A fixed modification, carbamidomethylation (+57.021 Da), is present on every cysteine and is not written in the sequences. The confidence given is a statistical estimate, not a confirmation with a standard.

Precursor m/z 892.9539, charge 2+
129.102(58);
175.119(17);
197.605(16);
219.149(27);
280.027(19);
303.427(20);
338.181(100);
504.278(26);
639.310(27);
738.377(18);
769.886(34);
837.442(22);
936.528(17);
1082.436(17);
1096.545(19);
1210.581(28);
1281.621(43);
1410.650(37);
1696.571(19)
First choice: FVKEANCVVVSVDYR
Probability correct: 0.99
Modifications: only the fixed ones | Formula: C79H125N21O24S | Monoisotopic mass: 1783.8927 Da | Explained intensity: 74% | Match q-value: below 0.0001 | Source protein: Carboxylesterase (BATR1942_06670, A0ABN3ZDQ0) | Protein's organism: Bacillus atrophaeus
Peak assignments: y1 at 175.119, a2 at 219.149, y2 at 338.181, b4 at 504.278, y5 at 639.310, y6 at 738.377, y13^2 at 769.886, y7 at 837.442, y8 at 936.528, y9 at 1096.545, y10 at 1210.581, y11 at 1281.621, y12 at 1410.650

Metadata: Biological source: Bacillus atrophaeus ATCC 9372. Experimental condition: strain: ATCC 9372; material: spores; extract: SDS-PAGE single band, trypsin digest. The proteins underwent trypsin digestion. The instrument in this experiment was Q Exactive HF.